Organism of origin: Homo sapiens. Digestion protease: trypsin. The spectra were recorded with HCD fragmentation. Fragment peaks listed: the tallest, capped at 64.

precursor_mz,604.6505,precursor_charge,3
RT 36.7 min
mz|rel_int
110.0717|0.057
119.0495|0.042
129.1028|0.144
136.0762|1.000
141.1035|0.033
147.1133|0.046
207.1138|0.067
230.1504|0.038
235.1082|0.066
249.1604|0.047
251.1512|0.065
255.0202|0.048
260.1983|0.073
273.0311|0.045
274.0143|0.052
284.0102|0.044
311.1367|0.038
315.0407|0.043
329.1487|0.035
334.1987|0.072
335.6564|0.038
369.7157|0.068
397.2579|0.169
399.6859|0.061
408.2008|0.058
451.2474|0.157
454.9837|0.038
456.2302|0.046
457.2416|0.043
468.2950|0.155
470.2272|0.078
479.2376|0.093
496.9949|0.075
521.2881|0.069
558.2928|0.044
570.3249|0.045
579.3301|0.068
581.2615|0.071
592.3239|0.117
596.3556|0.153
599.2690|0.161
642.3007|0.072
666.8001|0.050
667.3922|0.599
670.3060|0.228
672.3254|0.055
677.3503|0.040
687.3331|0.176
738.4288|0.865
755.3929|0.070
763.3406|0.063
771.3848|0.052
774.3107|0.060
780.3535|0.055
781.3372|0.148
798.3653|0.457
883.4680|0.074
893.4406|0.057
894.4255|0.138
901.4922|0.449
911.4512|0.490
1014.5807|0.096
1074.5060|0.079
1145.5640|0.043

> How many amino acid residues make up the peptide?
Residues: 16.

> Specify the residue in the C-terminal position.
K, that is, lysine.

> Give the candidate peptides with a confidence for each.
{"(pyro)-QETKEAQLYAAQAHLK": 0.99}

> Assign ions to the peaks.
110.0717: imm. H, 129.1028: y1-H2O+, 136.0762: imm. Y, 147.1133: y1+, 207.1138: int(YA-CO), 230.1504: int(TK), 235.1082: int(YA), 251.1512: int(HL), 260.1983: y2+, 311.1367: int(EAQ-H2O), 329.1487: int(EAQ), 334.1987: y6++, 335.6564: b6++, 369.7157: y7++, 397.2579: y3+, 399.6859: b7++, 408.2008: int(AQAH), 451.2474: y8++, 456.2302: b8++, 457.2416: int(KEAQ), 468.2950: y4+, 470.2272: b4+, 579.3301: y5-NH3+, 581.2615: b5-H2O+, 596.3556: y5+, 599.2690: b5+, 667.3922: y6+, 670.3060: b6+, 738.4288: y7+, 780.3535: b7-H2O+, 781.3372: b7-NH3+, 798.3653: b7+, 893.4406: b8-H2O+, 894.4255: b8-NH3+, 901.4922: y8+, 911.4512: b8+, 1014.5807: y9+, 1074.5060: b9+

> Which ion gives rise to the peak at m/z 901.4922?
At m/z 901.4922 the ion is y8+, which denotes the last 8 residues (YAAQAHLK), charge 1+.

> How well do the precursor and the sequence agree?
Taking 604.6477 as the calculated m/z, the error equals +4.6 ppm.

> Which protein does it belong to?
Nuclear autoantigenic sperm protein (NASP, P49321), residues 532 to 547.